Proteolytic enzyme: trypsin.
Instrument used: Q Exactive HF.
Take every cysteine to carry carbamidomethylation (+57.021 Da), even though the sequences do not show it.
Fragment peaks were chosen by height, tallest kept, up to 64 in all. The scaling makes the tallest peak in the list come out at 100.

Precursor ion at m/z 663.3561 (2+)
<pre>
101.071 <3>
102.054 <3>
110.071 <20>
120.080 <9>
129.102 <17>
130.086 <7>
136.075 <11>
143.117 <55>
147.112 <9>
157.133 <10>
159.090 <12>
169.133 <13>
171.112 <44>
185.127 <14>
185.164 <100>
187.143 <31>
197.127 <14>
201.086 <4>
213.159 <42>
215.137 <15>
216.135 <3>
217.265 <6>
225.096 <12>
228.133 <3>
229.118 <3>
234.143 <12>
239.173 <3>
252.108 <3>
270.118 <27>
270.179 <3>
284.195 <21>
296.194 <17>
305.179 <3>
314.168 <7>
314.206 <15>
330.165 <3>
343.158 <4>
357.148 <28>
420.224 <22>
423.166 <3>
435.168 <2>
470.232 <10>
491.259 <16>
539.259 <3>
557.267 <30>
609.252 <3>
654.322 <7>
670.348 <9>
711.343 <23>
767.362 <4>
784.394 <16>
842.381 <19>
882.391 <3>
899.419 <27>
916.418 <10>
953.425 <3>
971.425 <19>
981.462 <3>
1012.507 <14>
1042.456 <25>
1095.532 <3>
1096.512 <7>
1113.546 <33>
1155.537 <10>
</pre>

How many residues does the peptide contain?
It has 12 residues.

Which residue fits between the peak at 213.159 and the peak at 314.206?
The peaks are 101.047 apart, matching threonine (T) with residue mass 101.048.

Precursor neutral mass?
In daltons, 1324.698, from (m/z − 1.00728) × 2.

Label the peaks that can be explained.
* 270.118 = y2
* 357.148 = y3
* 470.232 = y4
* 557.267 = y5
* 670.348 = y6
* 784.394 = y7
* 899.419 = y8
* 1012.507 = y9
* 1113.546 = y10
* 213.159 = b2
* 314.206 = b3
* 252.108 = y2-H2O
* 539.259 = y5-H2O
* 767.362 = y7-NH3
* 882.391 = y8-NH3
* 1095.532 = y10-H2O
* 1096.512 = y10-NH3
* 296.194 = b3-H2O
* 185.164 = a2
* 187.143 = internal IT-CO
* 197.127 = internal IT-H2O
* 215.137 = internal IT
* 225.096 = internal SH
* 228.133 = internal NL
* 229.118 = internal LD
* 330.165 = internal TLD
* 343.158 = internal LDN
* 110.071 = immonium H

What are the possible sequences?
VITLDNLSLSHN (99%)
Apparently also in the isolation window: AVLAEMGYAWSK (2+), giving y1 147.112, b2 171.112, y2 234.143, b3 284.195, y3 420.224, y4 491.259, y5 654.322, y6 711.343, y7 842.381, y8 971.425, y9 1042.456, y10 1155.537